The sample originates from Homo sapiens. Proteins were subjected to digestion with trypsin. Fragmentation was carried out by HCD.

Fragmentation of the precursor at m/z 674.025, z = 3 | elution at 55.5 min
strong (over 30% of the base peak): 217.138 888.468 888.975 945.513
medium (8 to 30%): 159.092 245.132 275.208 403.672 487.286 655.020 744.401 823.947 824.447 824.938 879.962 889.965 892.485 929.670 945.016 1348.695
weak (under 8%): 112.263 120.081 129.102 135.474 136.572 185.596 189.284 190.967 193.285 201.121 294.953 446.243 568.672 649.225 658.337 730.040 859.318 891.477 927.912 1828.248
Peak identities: y2 +KK 275.208 | y4 +PD 487.286 | y6 +AW 744.401 | y7 +F 891.477 | y7++ 446.243 | y14++ 824.447 | y15++ +Q 888.468 | y16++ +L 945.016 | b2 +ML 245.132 | y1-H2O 129.102 | y15-NH3++ 879.962 | a2 217.138 | F immonium 120.081 | W immonium 159.092 | y15++ M+1 888.975 | y7 M+1 892.485
Top hit: MLQGN[Deamidated]LKETLFAWPDKK
Match confidence: 0.50
Competing matches: MLQ[Deamidated]GNLKETLFAWPDKK (0.40)
Taxon: Homo sapiens
Measured neutral mass: 2019.053 Da